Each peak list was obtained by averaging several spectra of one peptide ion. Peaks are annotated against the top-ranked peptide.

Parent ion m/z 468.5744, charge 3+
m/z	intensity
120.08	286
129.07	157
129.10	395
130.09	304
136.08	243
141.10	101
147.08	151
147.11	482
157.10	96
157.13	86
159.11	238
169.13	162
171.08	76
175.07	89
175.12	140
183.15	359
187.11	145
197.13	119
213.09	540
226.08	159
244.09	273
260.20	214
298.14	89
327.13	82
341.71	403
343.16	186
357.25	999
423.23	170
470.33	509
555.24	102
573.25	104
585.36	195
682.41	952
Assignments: 129.10 -> y1-H2O, 130.09 -> y1-NH3, 147.08 -> a2, 147.11 -> y1, 159.11 -> internal-SV-CO, 175.07 -> b2, 187.11 -> internal-SV, 213.09 -> internal-PD, 244.09 -> b3-H2O, 260.20 -> y2, 341.71 -> y6++, 343.16 -> b4-H2O, 357.25 -> y3, 423.23 -> internal-PDLP, 470.33 -> y4, 573.25 -> b6-H2O, 585.36 -> y5, 682.41 -> y6
Rank 1: SSSVETMPDLPLK
Estimated confidence: 99%
Chemical formula: C60H102N14O22S | Matched intensity: 74% | Order not fixed by the main ion series: S3-M7

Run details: The sample under study is from Escherichia coli. Fragmentation: HCD.